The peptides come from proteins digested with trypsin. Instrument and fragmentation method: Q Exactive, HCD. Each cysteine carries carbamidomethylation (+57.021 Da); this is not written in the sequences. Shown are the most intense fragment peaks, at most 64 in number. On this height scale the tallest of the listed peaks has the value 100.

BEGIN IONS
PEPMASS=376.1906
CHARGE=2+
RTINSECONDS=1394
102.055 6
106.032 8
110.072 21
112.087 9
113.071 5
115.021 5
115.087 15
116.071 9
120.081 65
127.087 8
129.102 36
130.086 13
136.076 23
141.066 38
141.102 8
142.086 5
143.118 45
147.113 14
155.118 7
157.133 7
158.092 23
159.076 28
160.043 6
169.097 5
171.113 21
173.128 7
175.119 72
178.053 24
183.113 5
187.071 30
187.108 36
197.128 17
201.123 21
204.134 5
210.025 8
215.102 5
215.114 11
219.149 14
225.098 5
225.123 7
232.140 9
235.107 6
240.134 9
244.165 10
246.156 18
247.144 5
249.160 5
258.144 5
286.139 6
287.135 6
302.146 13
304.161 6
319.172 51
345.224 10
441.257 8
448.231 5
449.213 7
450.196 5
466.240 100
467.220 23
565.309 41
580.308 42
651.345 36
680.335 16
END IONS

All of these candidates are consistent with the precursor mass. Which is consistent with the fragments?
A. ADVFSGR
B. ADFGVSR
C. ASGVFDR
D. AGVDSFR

Which one? A, ADVFSGR.

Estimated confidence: 0.99
Explained peaks:
y1+: 175.119
y2+: 232.140
y3+: 319.172
y4+: 466.240
y5+: 565.309
y6+: 680.335
b2+: 187.071
b3+: 286.139
y1-NH3+: 158.092
y2-NH3+: 215.114
y3-NH3+: 302.146
y4-H2O+: 448.231
y4-NH3+: 449.213
a2+: 159.076
a3+: 258.144
int. DV-CO: 187.108
int. DV: 215.102
int. VF-CO: 219.149
int. FS: 235.107
int. VF: 247.144
imm R-NH3: 112.087
imm F: 120.081